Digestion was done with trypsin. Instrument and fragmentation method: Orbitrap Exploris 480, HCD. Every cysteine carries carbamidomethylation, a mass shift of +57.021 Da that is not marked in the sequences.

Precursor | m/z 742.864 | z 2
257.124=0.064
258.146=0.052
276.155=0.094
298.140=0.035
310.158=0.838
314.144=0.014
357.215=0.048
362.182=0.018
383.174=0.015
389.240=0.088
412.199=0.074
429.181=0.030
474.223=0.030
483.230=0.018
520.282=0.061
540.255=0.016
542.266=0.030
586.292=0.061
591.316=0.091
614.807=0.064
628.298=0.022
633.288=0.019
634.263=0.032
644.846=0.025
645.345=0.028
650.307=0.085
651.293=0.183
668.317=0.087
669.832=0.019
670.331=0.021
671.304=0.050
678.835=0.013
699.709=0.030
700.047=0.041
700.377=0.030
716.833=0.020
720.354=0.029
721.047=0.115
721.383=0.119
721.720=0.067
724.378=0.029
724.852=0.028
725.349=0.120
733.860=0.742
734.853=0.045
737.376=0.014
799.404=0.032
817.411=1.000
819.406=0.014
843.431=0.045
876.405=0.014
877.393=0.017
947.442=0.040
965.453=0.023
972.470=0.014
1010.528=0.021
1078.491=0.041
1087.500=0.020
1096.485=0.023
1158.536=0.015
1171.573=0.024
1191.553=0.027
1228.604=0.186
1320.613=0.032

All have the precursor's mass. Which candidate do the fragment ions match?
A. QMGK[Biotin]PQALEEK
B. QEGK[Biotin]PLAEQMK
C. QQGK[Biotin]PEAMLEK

Option C, QQGK[Biotin]PEAMLEK.

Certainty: 90%
Assignments: 257.124 [b2] | 258.146 [y2-H2O] | 276.155 [y2] | 298.140 [int(PEA)] | 314.144 [b3] | 389.240 [y3] | 412.199 [int(GK[Biotin])] | 429.181 [int(PEAM)] | 474.223 [b7-H2O^2+] | 483.230 [b7^2+] | 520.282 [y4] | 540.255 [int(QGK[Biotin])] | 542.266 [int(PEAML)] | 586.292 [y8^2+] | 591.316 [y5] | 614.807 [y9^2+] | 650.307 [b4-H2O] | 651.293 [b4-NH3] | 668.317 [b4] | 669.832 [y10-H2O^2+] | 670.331 [y10-NH3^2+] | 671.304 [int(PEAMLE)] | 678.835 [y10^2+] | 720.354 [y6] | 733.860 [precursor-H2O^2+] | 799.404 [y7-H2O] | 817.411 [y7] | 876.405 [b6-H2O] | 877.393 [b6-NH3] | 947.442 [b7-H2O] | 965.453 [b7] | 1078.491 [b8-H2O] | 1096.485 [b8] | 1171.573 [y8] | 1191.553 [b9-H2O] | 1228.604 [y9] | 1320.613 [b10-H2O]